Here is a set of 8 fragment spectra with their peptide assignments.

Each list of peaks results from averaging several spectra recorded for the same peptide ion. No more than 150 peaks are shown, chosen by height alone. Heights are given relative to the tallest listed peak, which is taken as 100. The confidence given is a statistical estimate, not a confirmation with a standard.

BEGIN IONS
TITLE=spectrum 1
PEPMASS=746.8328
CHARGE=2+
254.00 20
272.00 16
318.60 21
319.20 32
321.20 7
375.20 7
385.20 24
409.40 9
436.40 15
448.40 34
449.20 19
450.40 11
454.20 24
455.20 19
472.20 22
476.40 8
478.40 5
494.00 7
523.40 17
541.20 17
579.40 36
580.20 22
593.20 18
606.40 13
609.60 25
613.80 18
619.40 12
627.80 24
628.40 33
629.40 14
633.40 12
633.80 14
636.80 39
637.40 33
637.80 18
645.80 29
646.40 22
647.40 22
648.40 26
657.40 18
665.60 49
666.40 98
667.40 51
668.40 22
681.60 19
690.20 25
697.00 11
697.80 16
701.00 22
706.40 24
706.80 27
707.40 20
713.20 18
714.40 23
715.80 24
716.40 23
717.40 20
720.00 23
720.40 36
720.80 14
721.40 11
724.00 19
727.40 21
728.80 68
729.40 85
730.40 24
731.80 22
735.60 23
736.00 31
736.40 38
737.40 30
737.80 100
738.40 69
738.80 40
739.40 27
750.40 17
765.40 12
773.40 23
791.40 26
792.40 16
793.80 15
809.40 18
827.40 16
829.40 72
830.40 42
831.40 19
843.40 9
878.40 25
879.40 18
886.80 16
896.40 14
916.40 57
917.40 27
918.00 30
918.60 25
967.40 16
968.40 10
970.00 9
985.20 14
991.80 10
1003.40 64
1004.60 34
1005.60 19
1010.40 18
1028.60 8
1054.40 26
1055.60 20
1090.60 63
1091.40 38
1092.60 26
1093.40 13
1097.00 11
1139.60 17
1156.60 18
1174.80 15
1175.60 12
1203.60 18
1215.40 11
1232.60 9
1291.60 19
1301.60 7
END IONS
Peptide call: TTSLSSSYSMEGSR
Match confidence: 0.99
Molecular formula: C59H97N17O26S; Monoisotopic mass: 1491.6511 Da; Share of listed intensity explained: 30%; Bonds covered: 9 of 13; From protein: Protein NDRG2 (ndrg2, Q5PR98); Location: 328-341; Organism: Danio rerio; Residues the ladder does not order: T1-S3, G12-R14
Matched peaks:
737.80 → parent-H2O++
666.40 → y6
829.40 → y7
1003.40 → y9
1090.60 → y10
916.40 → y8
667.40 → y6 iso1
830.40 → y7 iso1
1091.40 → y10 iso1
579.40 → y5
448.40 → y4
1004.60 → y9 iso1
319.20 → y3
917.40 → y8 iso1
385.20 → b4-H2O
472.20 → b5-H2O
809.40 → b8-H2O
1156.60 → b11-H2O
1203.60 → y11
827.40 → b8
896.40 → b9-H2O
1301.60 → b13-NH3
375.20 → a4

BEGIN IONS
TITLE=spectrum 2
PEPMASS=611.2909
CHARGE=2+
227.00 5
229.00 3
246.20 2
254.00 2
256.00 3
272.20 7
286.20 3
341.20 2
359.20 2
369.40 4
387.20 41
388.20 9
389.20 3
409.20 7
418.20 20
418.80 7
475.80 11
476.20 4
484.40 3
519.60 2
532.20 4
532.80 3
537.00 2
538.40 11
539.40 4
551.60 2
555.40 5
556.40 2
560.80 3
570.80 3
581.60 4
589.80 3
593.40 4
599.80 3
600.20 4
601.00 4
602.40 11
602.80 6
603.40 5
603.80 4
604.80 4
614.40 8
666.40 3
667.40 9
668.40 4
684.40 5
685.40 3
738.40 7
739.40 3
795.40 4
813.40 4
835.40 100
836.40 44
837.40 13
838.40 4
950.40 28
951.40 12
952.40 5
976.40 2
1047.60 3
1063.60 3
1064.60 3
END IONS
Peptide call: TGLDPAEEYAR
Match confidence: 0.99
Molecular formula: C52H80N14O20; Monoisotopic mass: 1220.5673 Da; Share of listed intensity explained: 74%; Bonds covered: 10 of 10; Residues the ladder does not order: none
Matched peaks:
835.40 → y7
836.40 → y7 iso1
387.20 → b4
950.40 → y8
418.20 → y7++
951.40 → y8 iso1
602.40 → parent-H2O++
475.80 → y8++
538.40 → y4
667.40 → y5
388.20 → b4 iso1
738.40 → y6
272.20 → b3
684.40 → b7
555.40 → b6
539.40 → y4 iso1
668.40 → y5 iso1
795.40 → b8-H2O
813.40 → b8
1063.60 → y9
666.40 → b7-H2O
560.80 → y10++
685.40 → b7 iso1
484.40 → b5
1064.60 → y9 iso1
739.40 → y6 iso1
1047.60 → b10
556.40 → b6 iso1
976.40 → b9
246.20 → y2
359.20 → a4

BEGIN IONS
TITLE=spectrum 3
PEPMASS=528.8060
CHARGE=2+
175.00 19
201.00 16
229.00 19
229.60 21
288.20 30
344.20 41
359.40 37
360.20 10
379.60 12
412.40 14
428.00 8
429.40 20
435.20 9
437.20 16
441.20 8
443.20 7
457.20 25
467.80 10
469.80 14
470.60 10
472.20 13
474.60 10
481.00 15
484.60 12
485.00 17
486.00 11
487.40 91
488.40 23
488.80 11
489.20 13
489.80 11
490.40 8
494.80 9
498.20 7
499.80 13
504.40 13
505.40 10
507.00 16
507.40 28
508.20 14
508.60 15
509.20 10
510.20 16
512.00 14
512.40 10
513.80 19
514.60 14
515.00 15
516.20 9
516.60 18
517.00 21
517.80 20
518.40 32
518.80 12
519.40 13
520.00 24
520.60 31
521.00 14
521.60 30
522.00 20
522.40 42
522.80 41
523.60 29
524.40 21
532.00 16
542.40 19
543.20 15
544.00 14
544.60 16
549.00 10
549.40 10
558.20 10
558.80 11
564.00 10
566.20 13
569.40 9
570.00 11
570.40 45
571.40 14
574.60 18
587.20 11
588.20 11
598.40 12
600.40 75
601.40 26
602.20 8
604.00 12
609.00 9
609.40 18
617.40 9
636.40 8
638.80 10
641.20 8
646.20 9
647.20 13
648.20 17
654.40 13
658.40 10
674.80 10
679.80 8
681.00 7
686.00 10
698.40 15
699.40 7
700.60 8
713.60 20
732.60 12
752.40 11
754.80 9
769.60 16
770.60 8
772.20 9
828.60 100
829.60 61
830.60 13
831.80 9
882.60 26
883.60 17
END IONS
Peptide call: VEDLIQALR
Match confidence: 0.99
Molecular formula: C46H81N13O15; Monoisotopic mass: 1055.5975 Da; Share of listed intensity explained: 32%; Bonds covered: 7 of 8; Residues the ladder does not order: V1-E2
Matched peaks:
828.60 → y7
487.40 → y4
600.40 → y5
829.60 → y7 iso1
570.40 → b5
344.20 → b3
359.40 → y3
288.20 → y2
882.60 → b8
601.40 → y5 iso1
520.00 → parent-H2O++
488.40 → y4 iso1
713.60 → y6
883.60 → b8 iso1
698.40 → b6
571.40 → b5 iso1
360.20 → y3 iso1
699.40 → b6 iso1

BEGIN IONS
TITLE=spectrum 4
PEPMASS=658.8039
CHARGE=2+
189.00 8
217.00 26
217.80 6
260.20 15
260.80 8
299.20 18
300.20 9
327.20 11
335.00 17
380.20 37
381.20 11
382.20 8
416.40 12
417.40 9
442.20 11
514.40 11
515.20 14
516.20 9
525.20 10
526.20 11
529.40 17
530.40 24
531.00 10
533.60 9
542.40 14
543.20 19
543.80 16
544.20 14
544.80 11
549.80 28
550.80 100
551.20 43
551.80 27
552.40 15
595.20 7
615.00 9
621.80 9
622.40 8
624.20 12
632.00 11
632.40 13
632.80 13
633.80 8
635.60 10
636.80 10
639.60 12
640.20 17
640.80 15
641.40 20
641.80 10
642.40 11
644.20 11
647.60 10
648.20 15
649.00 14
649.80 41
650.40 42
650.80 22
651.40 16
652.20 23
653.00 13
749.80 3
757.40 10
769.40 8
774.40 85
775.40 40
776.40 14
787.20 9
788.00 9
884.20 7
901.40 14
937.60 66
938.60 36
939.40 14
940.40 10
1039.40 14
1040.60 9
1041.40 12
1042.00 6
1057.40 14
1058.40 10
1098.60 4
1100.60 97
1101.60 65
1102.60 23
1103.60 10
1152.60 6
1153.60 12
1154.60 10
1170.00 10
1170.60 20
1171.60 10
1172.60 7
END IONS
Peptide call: SEYYDENGVLK
Match confidence: 0.99
Molecular formula: C58H85N13O22; Monoisotopic mass: 1315.5932 Da; Share of listed intensity explained: 52%; Bonds covered: 7 of 10; Residues the ladder does not order: S1-E2, D5-E6, G8-V9
Matched peaks:
550.80 → y9++
1100.60 → y9
774.40 → y7
937.60 → y8
1101.60 → y9 iso1
649.80 → parent-H2O++
775.40 → y7 iso1
380.20 → b3
938.60 → y8 iso1
217.00 → b2
530.40 → y5
1170.60 → b10
543.20 → b4
640.20 → b5-H2O
260.20 → y2
515.20 → a4
1057.40 → b9
901.40 → b7
1039.40 → b9-H2O
1153.60 → b10-NH3
416.40 → y4
381.20 → b3 iso1
1058.40 → b9 iso1
1171.60 → b10 iso1
525.20 → b4-H2O
1154.60 → b10-NH3 iso1
1040.60 → b9-H2O iso1
787.20 → b6
769.40 → b6-H2O
189.00 → a2
884.20 → b7-NH3
1152.60 → b10-H2O

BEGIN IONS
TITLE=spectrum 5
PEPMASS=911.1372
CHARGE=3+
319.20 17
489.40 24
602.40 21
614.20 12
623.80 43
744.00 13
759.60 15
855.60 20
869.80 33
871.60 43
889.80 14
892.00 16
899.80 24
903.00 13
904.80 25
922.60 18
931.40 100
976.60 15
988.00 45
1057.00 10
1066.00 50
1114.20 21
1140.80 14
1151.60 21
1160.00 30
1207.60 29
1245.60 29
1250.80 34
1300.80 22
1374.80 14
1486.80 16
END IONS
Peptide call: SNLVGMGVIPLEYLPGDSAESLGLSGR
Match confidence: 0.90
Molecular formula: C119H195N31O40S; Monoisotopic mass: 2730.3898 Da; Share of listed intensity explained: 70%; Bonds covered: 9 of 26; Residues the ladder does not order: S1-V4, G5-V8, P10-L14, P15-D17, A19-L22, G23-L24, G26-R27
Matched peaks:
931.40 → y18++
1066.00 → y21++ or b21++
988.00 → y19++
871.60 → b9
623.80 → y13++
1250.80 → b25++
869.80 → b17-H2O++
1160.00 → y23++
1245.60 → y13
1207.60 → b24++
489.40 → y5
602.40 → y6 or b6
319.20 → y3
1486.80 → b14
976.60 → y10
889.80 → y9
744.00 → b14++

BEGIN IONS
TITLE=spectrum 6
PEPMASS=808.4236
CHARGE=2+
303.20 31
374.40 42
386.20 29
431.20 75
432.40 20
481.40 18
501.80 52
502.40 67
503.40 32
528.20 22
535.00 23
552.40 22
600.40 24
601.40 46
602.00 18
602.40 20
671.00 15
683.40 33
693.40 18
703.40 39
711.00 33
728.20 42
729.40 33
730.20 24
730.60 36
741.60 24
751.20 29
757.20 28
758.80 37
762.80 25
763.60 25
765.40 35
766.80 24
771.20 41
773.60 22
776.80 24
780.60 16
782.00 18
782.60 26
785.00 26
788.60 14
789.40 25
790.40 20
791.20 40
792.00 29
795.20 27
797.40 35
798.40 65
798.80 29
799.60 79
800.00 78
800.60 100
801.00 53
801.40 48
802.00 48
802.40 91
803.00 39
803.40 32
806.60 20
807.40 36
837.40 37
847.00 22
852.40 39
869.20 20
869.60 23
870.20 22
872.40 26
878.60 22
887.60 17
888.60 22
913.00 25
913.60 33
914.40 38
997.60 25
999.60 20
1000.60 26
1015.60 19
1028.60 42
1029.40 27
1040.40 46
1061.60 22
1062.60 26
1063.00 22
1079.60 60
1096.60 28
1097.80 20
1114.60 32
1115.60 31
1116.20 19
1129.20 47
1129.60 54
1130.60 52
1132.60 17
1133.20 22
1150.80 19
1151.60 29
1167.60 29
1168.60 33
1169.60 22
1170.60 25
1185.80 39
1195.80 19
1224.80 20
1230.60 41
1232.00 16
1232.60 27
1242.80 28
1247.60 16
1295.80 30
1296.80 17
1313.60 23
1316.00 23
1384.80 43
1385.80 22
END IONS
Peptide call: TNGLTTDLAQVAGAAGR
Match confidence: 0.99
Molecular formula: C66H114N22O25; Monoisotopic mass: 1614.8325 Da; Share of listed intensity explained: 29%; Bonds covered: 12 of 16; Residues the ladder does not order: T1-L4, G16-R17
Matched peaks:
800.60 → y9
799.60 → parent-H2O++
431.20 → y5
502.40 → y6
1129.60 → y12
601.40 → y7
1384.80 → b15
374.40 → y4
1028.60 → y11
1230.60 → y13
1185.80 → b12
703.40 → b7
913.60 → y10
729.40 → y8
1114.60 → b11
303.20 → y3
1167.60 → b12-H2O
386.20 → b4
1242.80 → b13
1096.60 → b11-H2O
1029.40 → y11 iso1
997.60 → b10-H2O
1313.60 → b14
1385.80 → b15 iso1
432.40 → y5 iso1
1015.60 → b10
887.60 → b9

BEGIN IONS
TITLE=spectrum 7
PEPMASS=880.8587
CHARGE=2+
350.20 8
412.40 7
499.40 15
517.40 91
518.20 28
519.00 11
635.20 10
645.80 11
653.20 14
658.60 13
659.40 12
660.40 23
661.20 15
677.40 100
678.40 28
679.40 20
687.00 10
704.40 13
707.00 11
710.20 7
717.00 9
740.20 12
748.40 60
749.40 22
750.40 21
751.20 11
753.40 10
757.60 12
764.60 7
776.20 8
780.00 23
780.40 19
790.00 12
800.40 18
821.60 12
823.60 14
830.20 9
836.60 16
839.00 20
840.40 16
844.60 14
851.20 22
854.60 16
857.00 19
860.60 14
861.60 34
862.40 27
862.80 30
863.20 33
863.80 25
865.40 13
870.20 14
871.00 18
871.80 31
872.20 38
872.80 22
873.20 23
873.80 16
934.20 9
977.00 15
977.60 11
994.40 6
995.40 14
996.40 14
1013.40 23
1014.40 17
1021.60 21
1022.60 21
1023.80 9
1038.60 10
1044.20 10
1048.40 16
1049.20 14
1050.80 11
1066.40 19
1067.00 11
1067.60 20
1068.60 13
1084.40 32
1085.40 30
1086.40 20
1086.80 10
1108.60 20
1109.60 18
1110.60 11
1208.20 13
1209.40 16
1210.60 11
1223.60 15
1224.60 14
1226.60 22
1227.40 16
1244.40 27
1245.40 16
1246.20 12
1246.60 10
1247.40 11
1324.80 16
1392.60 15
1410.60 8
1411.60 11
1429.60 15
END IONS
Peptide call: SDFSTDSC[Carbamidomethyl]IAC[Carbamidomethyl]PSGEK
Match confidence: 0.99
Molecular formula: C70H109N19O30S2; Monoisotopic mass: 1759.7029 Da; Share of listed intensity explained: 39%; Bonds covered: 10 of 15; Residues the ladder does not order: S1-D2, P12-K16
Matched peaks:
677.40 → y6
517.40 → y5
748.40 → y7
872.20 → parent-H2O++
861.60 → y8
1084.40 → b10
678.40 → y6 iso1
1244.40 → b11
1013.40 → b9
780.00 → y14++
1226.60 → b11-H2O
749.40 → y7 iso1
1021.60 → y9
1108.60 → y10
1066.40 → b10-H2O
1014.40 → b9 iso1
1245.40 → b11 iso1
1227.40 → b11-H2O iso1
1324.80 → y12
1223.60 → y11
1224.60 → y11 iso1
653.20 → b6
995.40 → b9-H2O
740.20 → b7
1411.60 → y13
635.20 → b6-H2O
350.20 → b3
1410.60 → b13-H2O

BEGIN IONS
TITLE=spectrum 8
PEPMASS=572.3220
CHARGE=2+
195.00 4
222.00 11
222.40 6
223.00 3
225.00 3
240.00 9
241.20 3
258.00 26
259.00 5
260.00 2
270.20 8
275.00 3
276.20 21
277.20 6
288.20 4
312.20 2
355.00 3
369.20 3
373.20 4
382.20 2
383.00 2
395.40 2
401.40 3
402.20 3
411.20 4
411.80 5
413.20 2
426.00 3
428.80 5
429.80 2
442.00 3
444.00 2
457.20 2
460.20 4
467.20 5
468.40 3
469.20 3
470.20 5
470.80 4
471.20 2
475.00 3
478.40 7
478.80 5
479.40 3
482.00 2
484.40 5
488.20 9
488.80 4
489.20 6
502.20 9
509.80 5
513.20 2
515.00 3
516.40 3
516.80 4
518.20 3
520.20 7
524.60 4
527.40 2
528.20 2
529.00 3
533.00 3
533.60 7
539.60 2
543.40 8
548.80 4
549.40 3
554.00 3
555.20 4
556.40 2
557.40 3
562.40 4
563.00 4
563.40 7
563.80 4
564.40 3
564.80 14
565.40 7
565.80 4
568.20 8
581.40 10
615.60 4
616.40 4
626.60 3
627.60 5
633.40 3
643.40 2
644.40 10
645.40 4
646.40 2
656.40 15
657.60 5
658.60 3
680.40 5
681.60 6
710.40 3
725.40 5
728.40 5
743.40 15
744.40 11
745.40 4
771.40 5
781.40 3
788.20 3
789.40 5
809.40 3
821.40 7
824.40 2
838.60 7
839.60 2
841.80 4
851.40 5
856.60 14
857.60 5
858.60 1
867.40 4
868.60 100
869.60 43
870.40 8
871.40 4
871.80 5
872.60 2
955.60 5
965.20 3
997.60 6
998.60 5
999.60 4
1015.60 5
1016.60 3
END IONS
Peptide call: STVIVRPDEK
Match confidence: 0.99
Molecular formula: C49H86N14O17; Monoisotopic mass: 1142.6295 Da; Share of listed intensity explained: 35%; Bonds covered: 7 of 9; Residues the ladder does not order: S1-T2, P7-D8
Matched peaks:
868.60 → b8
869.60 → b8 iso1
276.20 → y2
656.40 → b6
743.40 → y6
856.60 → y7
644.40 → y5
488.20 → y4
270.20 → b3-H2O
997.60 → b9
857.60 → y7 iso1
955.60 → y8
657.60 → b6 iso1
288.20 → b3
645.40 → y5 iso1

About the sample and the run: Organism: Danio rerio. Fragmentation type: CID. The fragment scans are low resolution (about ±0.5 m/z).